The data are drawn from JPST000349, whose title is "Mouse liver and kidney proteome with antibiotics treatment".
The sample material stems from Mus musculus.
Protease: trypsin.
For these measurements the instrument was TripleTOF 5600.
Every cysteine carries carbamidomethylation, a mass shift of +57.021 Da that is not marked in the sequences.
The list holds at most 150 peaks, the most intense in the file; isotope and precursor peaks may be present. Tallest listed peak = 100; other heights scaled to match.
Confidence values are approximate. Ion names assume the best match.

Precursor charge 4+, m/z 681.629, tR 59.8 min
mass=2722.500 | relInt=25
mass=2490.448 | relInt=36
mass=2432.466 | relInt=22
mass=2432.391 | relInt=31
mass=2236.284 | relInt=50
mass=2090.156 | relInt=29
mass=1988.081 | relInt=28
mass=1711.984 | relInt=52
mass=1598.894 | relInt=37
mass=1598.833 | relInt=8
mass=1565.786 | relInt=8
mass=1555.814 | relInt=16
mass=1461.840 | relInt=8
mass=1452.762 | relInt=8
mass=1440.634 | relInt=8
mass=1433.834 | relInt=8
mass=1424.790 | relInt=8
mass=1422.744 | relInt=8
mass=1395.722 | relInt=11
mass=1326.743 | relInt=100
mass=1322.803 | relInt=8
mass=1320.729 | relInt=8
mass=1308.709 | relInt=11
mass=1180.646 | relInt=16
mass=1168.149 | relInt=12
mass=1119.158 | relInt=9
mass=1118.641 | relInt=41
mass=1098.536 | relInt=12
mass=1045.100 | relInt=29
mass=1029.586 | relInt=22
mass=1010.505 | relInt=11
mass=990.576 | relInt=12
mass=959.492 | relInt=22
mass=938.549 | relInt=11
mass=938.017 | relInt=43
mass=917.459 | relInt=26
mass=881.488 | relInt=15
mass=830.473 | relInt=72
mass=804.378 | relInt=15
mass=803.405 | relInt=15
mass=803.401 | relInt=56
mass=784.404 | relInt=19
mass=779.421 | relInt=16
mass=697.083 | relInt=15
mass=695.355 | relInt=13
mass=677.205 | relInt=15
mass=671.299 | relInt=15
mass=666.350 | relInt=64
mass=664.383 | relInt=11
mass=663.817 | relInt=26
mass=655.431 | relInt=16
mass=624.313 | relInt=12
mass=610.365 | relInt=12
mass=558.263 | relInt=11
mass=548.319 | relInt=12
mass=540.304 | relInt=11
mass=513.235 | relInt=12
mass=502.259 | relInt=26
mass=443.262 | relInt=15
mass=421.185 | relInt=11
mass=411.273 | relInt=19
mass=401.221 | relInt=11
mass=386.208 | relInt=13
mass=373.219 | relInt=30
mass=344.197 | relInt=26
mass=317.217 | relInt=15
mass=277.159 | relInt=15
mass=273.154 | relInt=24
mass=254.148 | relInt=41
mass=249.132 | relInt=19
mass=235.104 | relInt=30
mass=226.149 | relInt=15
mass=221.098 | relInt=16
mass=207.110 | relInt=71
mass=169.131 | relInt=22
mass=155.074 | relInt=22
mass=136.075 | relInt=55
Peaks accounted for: y_3 (317.22); y_6 (666.35); y_7 (803.41); y_9 (1029.59); y_12 (1326.74); y_15 (1598.89); y_16 (1711.98); y_17^2 (938.02); y_19^2 (1045.10); y_20 (2236.28); y_20^2 (1118.64); y_21^2 (1168.15); y_22 (2432.39); y_23^3 (830.47); b_2 (235.10); y_12-18 (1308.71); a_2 (207.11); internal PVF (344.20); internal GPVF (401.22); imm(Y) (136.08)
Ranked matches:
  AYGPVFTLYLGSKPTVILHGYEAVK [almost certain]
Intensity explained: 45%
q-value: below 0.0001
Protein: Cytochrome P450 2C29 (Cyp2c29, Q64458)
Organism: Mus musculus
Residues the ladder does not order: A1-Y2, T7-L8, G11-K13, P14-V16, G20-E22, A23-K25